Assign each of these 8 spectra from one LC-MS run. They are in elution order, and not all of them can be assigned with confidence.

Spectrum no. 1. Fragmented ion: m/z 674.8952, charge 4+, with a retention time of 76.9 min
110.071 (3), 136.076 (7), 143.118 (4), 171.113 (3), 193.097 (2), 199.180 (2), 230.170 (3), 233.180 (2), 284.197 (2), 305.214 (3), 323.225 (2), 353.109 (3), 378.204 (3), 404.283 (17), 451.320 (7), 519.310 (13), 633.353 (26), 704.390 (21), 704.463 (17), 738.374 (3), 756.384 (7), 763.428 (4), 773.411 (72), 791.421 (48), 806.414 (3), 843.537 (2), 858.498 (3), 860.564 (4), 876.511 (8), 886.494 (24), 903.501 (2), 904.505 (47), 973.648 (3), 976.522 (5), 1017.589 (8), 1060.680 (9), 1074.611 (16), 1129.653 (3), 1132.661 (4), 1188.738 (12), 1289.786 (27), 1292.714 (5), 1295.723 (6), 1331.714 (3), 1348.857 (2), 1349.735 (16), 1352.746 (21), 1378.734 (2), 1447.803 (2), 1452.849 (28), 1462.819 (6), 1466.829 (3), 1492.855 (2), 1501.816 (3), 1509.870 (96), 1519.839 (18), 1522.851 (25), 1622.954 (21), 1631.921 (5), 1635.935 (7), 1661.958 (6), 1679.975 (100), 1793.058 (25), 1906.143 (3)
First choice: [TMTpro]-VN[Deamidated]NASLIGLGYTQSLRPGVK[TMTpro]
Estimated probability: 0.95
Other possibilities: none
Mods: a TMTpro tag on the N-terminus, deamidation on N2 and a TMTpro tag on K20 | Monoisotopic mass: 2695.5518 Da | Observed mass: 2695.552 Da
Peak identities:
110.071 3 ?
136.076 7 immonium Y
143.118 4 int IG-CO
171.113 3 int IG
193.097 2 ?
199.180 2 ?
230.170 3 ?
233.180 2 ?
284.197 2 int LIG
305.214 3 whole tag
323.225 2 ?
353.109 3 ?
378.204 3 ?
404.283 17 b(1)
451.320 7 y(1)
519.310 13 b(2)
633.353 26 b(3)
704.390 21 b(4)
704.463 17 y(4)
738.374 3 ?
756.384 7 ?
763.428 4 a(5)
773.411 72 b(5)-H2O
791.421 48 b(5)
806.414 3 ?
843.537 2 y(5)-NH3
858.498 3 ?
860.564 4 y(5)
876.511 8 a(6)
886.494 24 b(6)-H2O
903.501 2 ?
904.505 47 b(6)
973.648 3 y(6)
976.522 5 ?
1017.589 8 b(7)
1060.680 9 y(7)
1074.611 16 b(8)
1129.653 3 ?
1132.661 4 ?
1188.738 12 y(8)
1289.786 27 y(9)
1292.714 5 ?
1295.723 6 ?
1331.714 3 ?
1348.857 2 ?
1349.735 16 ?
1352.746 21 ?
1378.734 2 ?
1447.803 2 ?
1452.849 28 y(10)
1462.819 6 ?
1466.829 3 ?
1492.855 2 y(11)-NH3
1501.816 3 ?
1509.870 96 y(11)
1519.839 18 ?
1522.851 25 ?
1622.954 21 y(12)
1631.921 5 ?
1635.935 7 ?
1661.958 6 y(13)-H2O
1679.975 100 y(13)
1793.058 25 y(14)
1906.143 3 y(15)

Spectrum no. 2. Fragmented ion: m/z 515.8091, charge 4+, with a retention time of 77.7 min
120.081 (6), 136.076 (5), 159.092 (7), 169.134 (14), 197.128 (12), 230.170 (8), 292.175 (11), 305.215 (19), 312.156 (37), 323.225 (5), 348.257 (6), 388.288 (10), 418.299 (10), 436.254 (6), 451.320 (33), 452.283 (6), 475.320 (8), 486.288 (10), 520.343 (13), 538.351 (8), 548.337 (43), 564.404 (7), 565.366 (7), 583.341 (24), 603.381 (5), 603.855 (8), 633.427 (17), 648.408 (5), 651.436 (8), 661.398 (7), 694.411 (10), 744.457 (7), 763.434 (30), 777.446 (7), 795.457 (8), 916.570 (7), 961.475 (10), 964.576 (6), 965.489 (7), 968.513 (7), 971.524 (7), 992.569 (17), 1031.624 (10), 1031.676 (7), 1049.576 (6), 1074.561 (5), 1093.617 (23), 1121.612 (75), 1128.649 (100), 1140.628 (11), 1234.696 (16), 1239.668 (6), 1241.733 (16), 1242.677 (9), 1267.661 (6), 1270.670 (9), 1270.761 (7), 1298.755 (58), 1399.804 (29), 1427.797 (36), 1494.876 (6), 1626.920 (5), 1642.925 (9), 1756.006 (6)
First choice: [TMTpro]-LGWVRPDLGELS[Dehydrated]K[TMTpro]
Estimated probability: 0.80
Other possibilities: [TMTpro]-LGWVRPDLGE[Dehydrated]LSK[TMTpro], probability 0.05
Observed mass: 2059.207 Da
Peak identities under the best match:
120.081 6 ?
136.076 5 ?
159.092 7 immonium W
169.134 14 ?
197.128 12 ?
230.170 8 ?
292.175 11 ?
305.215 19 whole tag
312.156 37 int ELS[Dehydrated]
323.225 5 ?
348.257 6 ?
388.288 10 ?
418.299 10 b(1)
436.254 6 ?
451.320 33 y(1)
452.283 6 ?
475.320 8 b(2)
486.288 10 ?
520.343 13 y(2)
538.351 8 ?
548.337 43 ?
564.404 7 ?
565.366 7 ?
583.341 24 ?
603.381 5 ?
603.855 8 ?
633.427 17 y(3)
648.408 5 ?
651.436 8 ?
661.398 7 b(3)
694.411 10 ?
744.457 7 y(4)-H2O
763.434 30 ?
777.446 7 ?
795.457 8 ?
916.570 7 b(5)
961.475 10 ?
964.576 6 ?
965.489 7 ?
968.513 7 ?
971.524 7 ?
992.569 17 ?
1031.624 10 ?
1031.676 7 ?
1049.576 6 ?
1074.561 5 ?
1093.617 23 ?
1121.612 75 ?
1128.649 100 b(7)
1140.628 11 ?
1234.696 16 ?
1239.668 6 ?
1241.733 16 b(8)
1242.677 9 ?
1267.661 6 ?
1270.670 9 ?
1270.761 7 a(9)
1298.755 58 b(9)
1399.804 29 a(10)
1427.797 36 b(10)
1494.876 6 ?
1626.920 5 ?
1642.925 9 y(12)
1756.006 6 ?

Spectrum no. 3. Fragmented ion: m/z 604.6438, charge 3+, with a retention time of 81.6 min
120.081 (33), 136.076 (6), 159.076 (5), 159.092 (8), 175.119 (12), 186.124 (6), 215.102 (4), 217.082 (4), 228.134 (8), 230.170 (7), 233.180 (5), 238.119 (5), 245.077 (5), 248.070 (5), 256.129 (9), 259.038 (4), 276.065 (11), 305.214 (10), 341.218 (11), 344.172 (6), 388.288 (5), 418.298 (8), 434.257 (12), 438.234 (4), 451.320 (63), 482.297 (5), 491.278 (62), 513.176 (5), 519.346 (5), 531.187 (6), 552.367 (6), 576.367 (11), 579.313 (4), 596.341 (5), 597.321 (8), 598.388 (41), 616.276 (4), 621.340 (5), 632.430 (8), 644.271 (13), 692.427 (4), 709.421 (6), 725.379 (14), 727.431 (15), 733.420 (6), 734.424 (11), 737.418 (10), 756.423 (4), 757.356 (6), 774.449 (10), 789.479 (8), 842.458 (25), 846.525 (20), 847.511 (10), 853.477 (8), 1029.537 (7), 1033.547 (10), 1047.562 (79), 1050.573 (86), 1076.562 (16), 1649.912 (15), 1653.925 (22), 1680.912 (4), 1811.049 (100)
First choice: DC[Carbamidomethyl]PTGILNVDEFK[TMTpro]
Estimated probability: 0.99
Other possibilities: none
Mods: carbamidomethylation on C2 and a TMTpro tag on K13 | Monoisotopic mass: 1810.9096 Da | Observed mass: 1810.910 Da
Peak identities:
120.081 33 immonium F
136.076 6 ?
159.076 5 ?
159.092 8 ?
175.119 12 ?
186.124 6 ?
215.102 4 ?
217.082 4 ?
228.134 8 ?
230.170 7 ?
233.180 5 ?
238.119 5 int PTG-H2O
245.077 5 ?
248.070 5 a(2)
256.129 9 int PTG
259.038 4 ?
276.065 11 b(2)
305.214 10 whole tag
341.218 11 int ILN
344.172 6 ?
388.288 5 ?
418.298 8 ?
434.257 12 ?
438.234 4 ?
451.320 63 y(1)
482.297 5 int PTGIL
491.278 62 ?
513.176 5 b(5)-H2O
519.346 5 ?
531.187 6 b(5)
552.367 6 ?
576.367 11 ?
579.313 4 ?
596.341 5 int PTGILN
597.321 8 ?
598.388 41 y(2)
616.276 4 a(6)
621.340 5 ?
632.430 8 ?
644.271 13 b(6)
692.427 4 ?
709.421 6 y(3)-H2O
725.379 14 ?
727.431 15 y(3)
733.420 6 ?
734.424 11 ?
737.418 10 ?
756.423 4 ?
757.356 6 b(7)
774.449 10 ?
789.479 8 ?
842.458 25 y(4)
846.525 20 ?
847.511 10 ?
853.477 8 ?
1029.537 7 ?
1033.547 10 ?
1047.562 79 ?
1050.573 86 ?
1076.562 16 ?
1649.912 15 ?
1653.925 22 ?
1680.912 4 ?
1811.049 100 ?

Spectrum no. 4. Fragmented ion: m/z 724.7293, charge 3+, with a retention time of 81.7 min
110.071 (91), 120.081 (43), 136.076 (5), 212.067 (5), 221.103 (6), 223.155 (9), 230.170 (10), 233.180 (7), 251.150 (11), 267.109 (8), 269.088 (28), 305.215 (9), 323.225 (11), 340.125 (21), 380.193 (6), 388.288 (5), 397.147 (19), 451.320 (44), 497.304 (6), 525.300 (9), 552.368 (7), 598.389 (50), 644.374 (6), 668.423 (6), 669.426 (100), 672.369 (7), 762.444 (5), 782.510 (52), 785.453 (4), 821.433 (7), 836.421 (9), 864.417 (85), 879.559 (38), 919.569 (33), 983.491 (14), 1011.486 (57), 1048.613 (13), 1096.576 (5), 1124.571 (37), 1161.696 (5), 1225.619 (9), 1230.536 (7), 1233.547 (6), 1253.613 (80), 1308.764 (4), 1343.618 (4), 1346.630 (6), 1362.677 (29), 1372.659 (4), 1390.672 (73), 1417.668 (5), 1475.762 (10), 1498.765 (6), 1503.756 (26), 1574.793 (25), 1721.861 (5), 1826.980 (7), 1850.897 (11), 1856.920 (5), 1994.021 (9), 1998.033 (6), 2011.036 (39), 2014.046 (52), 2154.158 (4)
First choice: [TMTpro]-N[Ammonia-loss]NGAGYFLEHLAFK[TMTpro]
Estimated probability: 0.35
Other possibilities: [TMTpro]-NN[Ammonia-loss]GAGYFLEHLAFK[TMTpro], probability 0.35
Observed mass: 2171.166 Da
Peak identities under the best match:
110.071 91 immonium H
120.081 43 immonium F
136.076 5 immonium Y
212.067 5 ?
221.103 6 ?
223.155 9 int HL-CO
230.170 10 ?
233.180 7 ?
251.150 11 int HL
267.109 8 int EH
269.088 28 ?
305.215 9 whole tag
323.225 11 ?
340.125 21 ?
380.193 6 int LEH
388.288 5 ?
397.147 19 ?
451.320 44 y(1)
497.304 6 ?
525.300 9 ?
552.368 7 ?
598.389 50 y(2)
644.374 6 ?
668.423 6 ?
669.426 100 y(3)
672.369 7 ?
762.444 5 ?
782.510 52 y(4)
785.453 4 ?
821.433 7 ?
836.421 9 a(6)
864.417 85 b(6)
879.559 38 ?
919.569 33 y(5)
983.491 14 a(7)
1011.486 57 b(7)
1048.613 13 y(6)
1096.576 5 a(8)
1124.571 37 b(8)
1161.696 5 y(7)
1225.619 9 a(9)
1230.536 7 ?
1233.547 6 ?
1253.613 80 b(9)
1308.764 4 y(8)
1343.618 4 ?
1346.630 6 ?
1362.677 29 a(10)
1372.659 4 b(10)-H2O
1390.672 73 b(10)
1417.668 5 ?
1475.762 10 a(11)
1498.765 6 ?
1503.756 26 b(11)
1574.793 25 b(12)
1721.861 5 b(13)
1826.980 7 ?
1850.897 11 ?
1856.920 5 ?
1994.021 9 ?
1998.033 6 ?
2011.036 39 ?
2014.046 52 ?
2154.158 4 ?

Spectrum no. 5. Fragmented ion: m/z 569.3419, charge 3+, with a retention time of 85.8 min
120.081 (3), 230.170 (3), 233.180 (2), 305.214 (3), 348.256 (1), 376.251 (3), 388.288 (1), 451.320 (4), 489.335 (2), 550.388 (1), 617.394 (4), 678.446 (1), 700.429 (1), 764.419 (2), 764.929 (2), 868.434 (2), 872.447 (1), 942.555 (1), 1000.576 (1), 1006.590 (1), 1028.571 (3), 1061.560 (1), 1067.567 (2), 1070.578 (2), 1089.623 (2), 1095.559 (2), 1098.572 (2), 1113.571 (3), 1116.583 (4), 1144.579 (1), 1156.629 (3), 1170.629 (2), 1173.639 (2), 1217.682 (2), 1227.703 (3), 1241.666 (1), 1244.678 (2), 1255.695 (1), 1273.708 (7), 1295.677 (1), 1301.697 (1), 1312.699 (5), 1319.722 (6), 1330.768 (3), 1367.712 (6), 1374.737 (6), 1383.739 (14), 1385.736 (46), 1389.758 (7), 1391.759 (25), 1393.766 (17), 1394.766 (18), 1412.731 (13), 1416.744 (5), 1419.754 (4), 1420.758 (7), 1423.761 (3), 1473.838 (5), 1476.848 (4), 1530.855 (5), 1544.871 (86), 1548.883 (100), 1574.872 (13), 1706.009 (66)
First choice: [TMTpro]-ALQFLEQVK[TMTpro] plus a sodium ion in place of a proton (+21.982 Da), site not determined
Estimated probability: 0.40
Other possibilities: none
Observed mass: 1705.004 Da
Peak identities:
120.081 3 immonium F
230.170 3 ?
233.180 2 ?
305.214 3 whole tag
348.256 1 a(1)
376.251 3 b(1)
388.288 1 ?
451.320 4 y(1)
489.335 2 b(2)
550.388 1 y(2)
617.394 4 b(3)
678.446 1 y(3)
700.429 1 ?
764.419 2 ?
764.929 2 ?
868.434 2 ?
872.447 1 ?
942.555 1 y(5)
1000.576 1 a(6)
1006.590 1 ?
1028.571 3 b(6)
1061.560 1 ?
1067.567 2 ?
1070.578 2 ?
1089.623 2 y(6)
1095.559 2 ?
1098.572 2 ?
1113.571 3 ?
1116.583 4 ?
1144.579 1 ?
1156.629 3 b(7)
1170.629 2 ?
1173.639 2 ?
1217.682 2 y(7)
1227.703 3 a(8)
1241.666 1 ?
1244.678 2 ?
1255.695 1 b(8)
1273.708 7 ?
1295.677 1 ?
1301.697 1 ?
1312.699 5 ?
1319.722 6 ?
1330.768 3 y(8)
1367.712 6 ?
1374.737 6 ?
1383.739 14 ?
1385.736 46 ?
1389.758 7 ?
1391.759 25 ?
1393.766 17 ?
1394.766 18 ?
1412.731 13 ?
1416.744 5 ?
1419.754 4 ?
1420.758 7 ?
1423.761 3 ?
1473.838 5 ?
1476.848 4 ?
1530.855 5 ?
1544.871 86 ?
1548.883 100 ?
1574.872 13 ?
1706.009 66 parent

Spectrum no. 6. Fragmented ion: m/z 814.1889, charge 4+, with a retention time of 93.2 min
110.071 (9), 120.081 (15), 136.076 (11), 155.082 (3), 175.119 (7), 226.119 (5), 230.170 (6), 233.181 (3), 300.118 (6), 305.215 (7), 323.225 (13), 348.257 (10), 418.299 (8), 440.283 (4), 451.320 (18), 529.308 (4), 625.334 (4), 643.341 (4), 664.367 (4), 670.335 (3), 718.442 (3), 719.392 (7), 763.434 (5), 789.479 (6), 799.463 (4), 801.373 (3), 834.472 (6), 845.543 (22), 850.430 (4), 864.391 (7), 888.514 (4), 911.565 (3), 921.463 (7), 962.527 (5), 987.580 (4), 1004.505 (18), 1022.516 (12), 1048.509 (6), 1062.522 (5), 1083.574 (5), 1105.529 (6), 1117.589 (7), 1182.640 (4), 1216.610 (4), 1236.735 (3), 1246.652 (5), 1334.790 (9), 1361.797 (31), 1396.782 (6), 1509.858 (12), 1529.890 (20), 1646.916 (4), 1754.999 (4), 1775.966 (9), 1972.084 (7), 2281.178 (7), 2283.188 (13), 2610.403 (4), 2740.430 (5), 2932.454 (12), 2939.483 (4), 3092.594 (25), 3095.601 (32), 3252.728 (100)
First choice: [TMTpro]-LVVLDEELEGVSPDELK[TMTpro]DELPER, carrying a sodium ion in place of a proton (+21.982 Da) at an undetermined site
Estimated probability: 0.40
Other possibilities: none
Observed mass: 3252.726 Da
Peak identities:
110.071 9 ?
120.081 15 ?
136.076 11 ?
155.082 3 ?
175.119 7 y(1)
226.119 5 ?
230.170 6 ?
233.181 3 ?
300.118 6 ?
305.215 7 whole tag
323.225 13 ?
348.257 10 ?
418.299 8 b(1)
440.283 4 ?
451.320 18 ?
529.308 4 ?
625.334 4 y(5)-H2O
643.341 4 y(5)
664.367 4 ?
670.335 3 ?
718.442 3 ?
719.392 7 ?
763.434 5 ?
789.479 6 ?
799.463 4 ?
801.373 3 ?
834.472 6 ?
845.543 22 ?
850.430 4 ?
864.391 7 ?
888.514 4 ?
911.565 3 ?
921.463 7 ?
962.527 5 ?
987.580 4 ?
1004.505 18 ?
1022.516 12 ?
1048.509 6 ?
1062.522 5 ?
1083.574 5 ?
1105.529 6 ?
1117.589 7 ?
1182.640 4 ?
1216.610 4 ?
1236.735 3 ?
1246.652 5 ?
1334.790 9 ?
1361.797 31 ?
1396.782 6 ?
1509.858 12 ?
1529.890 20 ?
1646.916 4 ?
1754.999 4 ?
1775.966 9 ?
1972.084 7 ?
2281.178 7 ?
2283.188 13 ?
2610.403 4 ?
2740.430 5 b(19)
2932.454 12 ?
2939.483 4 ?
3092.594 25 ?
3095.601 32 ?
3252.728 100 ?

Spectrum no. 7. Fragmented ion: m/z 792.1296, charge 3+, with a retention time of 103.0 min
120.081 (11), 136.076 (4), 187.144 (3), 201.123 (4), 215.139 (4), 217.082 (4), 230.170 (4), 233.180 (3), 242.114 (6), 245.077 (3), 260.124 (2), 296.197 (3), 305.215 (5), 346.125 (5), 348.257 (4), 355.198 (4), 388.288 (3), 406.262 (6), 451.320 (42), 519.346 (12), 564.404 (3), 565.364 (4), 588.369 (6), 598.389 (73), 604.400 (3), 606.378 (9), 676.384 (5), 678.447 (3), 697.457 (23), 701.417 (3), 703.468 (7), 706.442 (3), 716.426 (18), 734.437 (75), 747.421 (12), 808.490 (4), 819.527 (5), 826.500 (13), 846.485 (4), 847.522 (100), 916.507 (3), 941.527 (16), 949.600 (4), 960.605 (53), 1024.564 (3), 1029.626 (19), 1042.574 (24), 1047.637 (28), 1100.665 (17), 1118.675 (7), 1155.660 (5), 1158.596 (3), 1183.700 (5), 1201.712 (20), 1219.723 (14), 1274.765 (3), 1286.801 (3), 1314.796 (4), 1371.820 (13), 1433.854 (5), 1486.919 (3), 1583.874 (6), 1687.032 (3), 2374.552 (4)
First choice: [TMTpro]-TISQLLSATLTDEVFK[TMTpro]
Estimated probability: 0.99
Other possibilities: none
Mods: a TMTpro tag on the N-terminus and a TMTpro tag on K16 | Monoisotopic mass: 2373.3652 Da | Observed mass: 2373.367 Da | Peptide ends: one end was not made by the enzyme
Peak identities:
120.081 11 immonium F
136.076 4 ?
187.144 3 int TL-CO
201.123 4 int IS
215.139 4 int TL
217.082 4 int TD
230.170 4 ?
233.180 3 ?
242.114 6 int SAT-H2O
245.077 3 int DE
260.124 2 int SAT
296.197 3 ?
305.215 5 whole tag
346.125 5 int TDE
348.257 4 ?
355.198 4 ?
388.288 3 ?
406.262 6 b(1)
451.320 42 y(1)
519.346 12 b(2)
564.404 3 ?
565.364 4 ?
588.369 6 b(3)-H2O
598.389 73 y(2)
604.400 3 ?
606.378 9 b(3)
676.384 5 ?
678.447 3 ?
697.457 23 y(3)
701.417 3 ?
703.468 7 ?
706.442 3 a(4)
716.426 18 b(4)-H2O
734.437 75 b(4)
747.421 12 ?
808.490 4 y(4)-H2O
819.527 5 a(5)
826.500 13 y(4)
846.485 4 ?
847.522 100 b(5)
916.507 3 ?
941.527 16 y(5)
949.600 4 ?
960.605 53 b(6)
1024.564 3 y(6)-H2O
1029.626 19 b(7)-H2O
1042.574 24 y(6)
1047.637 28 b(7)
1100.665 17 b(8)-H2O
1118.675 7 b(8)
1155.660 5 y(7)
1158.596 3 ?
1183.700 5 ?
1201.712 20 b(9)-H2O
1219.723 14 b(9)
1274.765 3 ?
1286.801 3 ?
1314.796 4 b(10)-H2O
1371.820 13 ?
1433.854 5 b(11)
1486.919 3 ?
1583.874 6 ?
1687.032 3 ?
2374.552 4 ?

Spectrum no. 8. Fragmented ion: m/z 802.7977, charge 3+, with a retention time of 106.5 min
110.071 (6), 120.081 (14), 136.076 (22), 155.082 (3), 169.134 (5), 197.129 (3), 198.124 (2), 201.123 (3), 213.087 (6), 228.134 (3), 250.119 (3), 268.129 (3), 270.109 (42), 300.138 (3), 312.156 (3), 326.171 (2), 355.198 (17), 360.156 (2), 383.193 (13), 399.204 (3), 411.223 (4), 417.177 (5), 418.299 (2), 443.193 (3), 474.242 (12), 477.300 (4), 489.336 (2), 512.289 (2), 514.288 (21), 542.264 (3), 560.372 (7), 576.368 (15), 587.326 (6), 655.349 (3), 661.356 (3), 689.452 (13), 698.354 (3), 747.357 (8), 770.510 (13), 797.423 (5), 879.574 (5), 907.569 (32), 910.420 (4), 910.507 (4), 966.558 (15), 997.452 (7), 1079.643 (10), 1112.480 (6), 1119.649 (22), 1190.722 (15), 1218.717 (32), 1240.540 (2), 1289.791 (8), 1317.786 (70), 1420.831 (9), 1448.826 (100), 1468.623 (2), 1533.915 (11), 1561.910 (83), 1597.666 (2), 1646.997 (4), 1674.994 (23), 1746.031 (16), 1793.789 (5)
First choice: [TMTpro]-LAAPIHPDVVMLIAFPGDIL
Estimated probability: 0.99
Other possibilities: none
Mods: a TMTpro tag on the N-terminus | Monoisotopic mass: 2405.3717 Da | Observed mass: 2405.371 Da | Peptide ends: one end was not made by the enzyme
Peak identities:
110.071 6 immonium H
120.081 14 immonium F
136.076 22 ?
155.082 3 int PG
169.134 5 ?
197.129 3 ?
198.124 2 ?
201.123 3 ?
213.087 6 int PD
228.134 3 ?
250.119 3 ?
268.129 3 ?
270.109 42 int PGD
300.138 3 ?
312.156 3 int PDV
326.171 2 ?
355.198 17 ?
360.156 2 ?
383.193 13 int PGDI
399.204 3 ?
411.223 4 int PDVV
417.177 5 int FPGD
418.299 2 b(1)
443.193 3 ?
474.242 12 ?
477.300 4 ?
489.336 2 b(2)
512.289 2 ?
514.288 21 y(5)
542.264 3 int PDVVM
560.372 7 b(3)
576.368 15 ?
587.326 6 ?
655.349 3 int PDVVML
661.356 3 y(6)
689.452 13 ?
698.354 3 ?
747.357 8 ?
770.510 13 b(5)
797.423 5 ?
879.574 5 a(6)
907.569 32 b(6)
910.420 4 ?
910.507 4 ?
966.558 15 ?
997.452 7 ?
1079.643 10 ?
1112.480 6 ?
1119.649 22 b(8)
1190.722 15 a(9)
1218.717 32 b(9)
1240.540 2 ?
1289.791 8 a(10)
1317.786 70 b(10)
1420.831 9 a(11)
1448.826 100 b(11)
1468.623 2 ?
1533.915 11 a(12)
1561.910 83 b(12)
1597.666 2 ?
1646.997 4 a(13)
1674.994 23 b(13)
1746.031 16 b(14)
1793.789 5 ?

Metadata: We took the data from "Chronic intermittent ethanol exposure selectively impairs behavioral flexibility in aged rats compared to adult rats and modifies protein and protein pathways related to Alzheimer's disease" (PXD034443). The analysed material came from Rattus norvegicus. The sample: material: hippocampus; time: aged (70 weeks old at start); tmt mix: ethanol gavage and water gavage rats; fraction: 15. The digestion used trypsin. These spectra were measured on Q Exactive HF.